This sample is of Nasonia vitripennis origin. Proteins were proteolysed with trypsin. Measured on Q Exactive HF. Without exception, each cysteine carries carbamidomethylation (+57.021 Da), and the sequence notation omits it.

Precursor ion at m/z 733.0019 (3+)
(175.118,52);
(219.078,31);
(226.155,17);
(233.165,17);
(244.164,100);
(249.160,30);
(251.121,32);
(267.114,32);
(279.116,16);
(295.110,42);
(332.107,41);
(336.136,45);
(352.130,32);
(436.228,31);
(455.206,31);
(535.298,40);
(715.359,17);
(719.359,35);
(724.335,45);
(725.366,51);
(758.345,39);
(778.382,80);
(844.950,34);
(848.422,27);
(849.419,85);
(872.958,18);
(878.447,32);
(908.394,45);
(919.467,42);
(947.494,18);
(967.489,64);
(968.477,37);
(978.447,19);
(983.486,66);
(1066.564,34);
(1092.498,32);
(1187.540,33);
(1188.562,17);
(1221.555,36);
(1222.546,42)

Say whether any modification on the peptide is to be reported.
Yes: oxidation on M2.

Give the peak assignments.
y1 +R 175.12; y3 +NF 436.23; y4 +V 535.30; y6 +NE 778.38; y7 +A 849.42; y8 +E 978.45; y9 +N 1092.50; y10 +E 1221.56; b2 +AM[Oxidation] 219.08; b8 758.35

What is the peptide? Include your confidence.
AM[Oxidation]LSGPGQFAENEANEVNFR (confidence 99%)

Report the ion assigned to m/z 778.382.
The peak at m/z 778.382 belongs to y6, i.e. the last 6 residues (NEVNFR), charge 1+.

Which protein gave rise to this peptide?
Elongin-C (A0A7M7IZ01), residues 53 to 72.